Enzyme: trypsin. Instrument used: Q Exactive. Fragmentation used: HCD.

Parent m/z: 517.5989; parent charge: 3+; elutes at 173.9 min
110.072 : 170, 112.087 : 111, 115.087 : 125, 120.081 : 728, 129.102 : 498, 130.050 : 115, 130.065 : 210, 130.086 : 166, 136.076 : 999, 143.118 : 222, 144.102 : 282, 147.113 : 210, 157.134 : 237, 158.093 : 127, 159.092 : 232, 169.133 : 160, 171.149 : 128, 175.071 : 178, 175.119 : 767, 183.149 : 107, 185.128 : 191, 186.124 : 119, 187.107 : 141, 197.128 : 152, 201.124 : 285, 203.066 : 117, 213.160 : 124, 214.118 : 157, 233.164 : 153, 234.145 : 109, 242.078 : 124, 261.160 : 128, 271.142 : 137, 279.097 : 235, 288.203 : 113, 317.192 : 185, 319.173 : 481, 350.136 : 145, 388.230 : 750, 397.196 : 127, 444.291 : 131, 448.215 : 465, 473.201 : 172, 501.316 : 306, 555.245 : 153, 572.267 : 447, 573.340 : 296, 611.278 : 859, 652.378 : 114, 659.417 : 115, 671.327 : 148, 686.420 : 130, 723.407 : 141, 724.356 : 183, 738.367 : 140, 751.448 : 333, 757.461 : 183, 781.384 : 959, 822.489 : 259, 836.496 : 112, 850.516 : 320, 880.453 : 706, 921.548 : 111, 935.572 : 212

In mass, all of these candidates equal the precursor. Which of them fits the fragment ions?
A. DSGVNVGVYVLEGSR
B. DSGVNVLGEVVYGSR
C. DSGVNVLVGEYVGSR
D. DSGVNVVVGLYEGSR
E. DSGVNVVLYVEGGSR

D
Totals of matched b and y ions: 6 for A, 5 for B, 5 for C, 10 for D and 7 for E.

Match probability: 0.99
Peak assignments: 136.076 is imm(Y), 781.384 is y7, 611.278 is y5, 175.119 is y1, 880.453 is y8, 319.173 is y3, 448.215 is y4, 572.267 is b6, 724.356 is y6, 175.071 is a2, 473.201 is b5, 214.118 is int VN, 555.245 is b6-NH3, 350.136 is int YEG, 271.142 is int GVN, 158.093 is y1-NH3, 242.078 is b3-H2O, 186.124 is int VN-CO, 203.066 is b2, 112.087 is imm(R-NH3)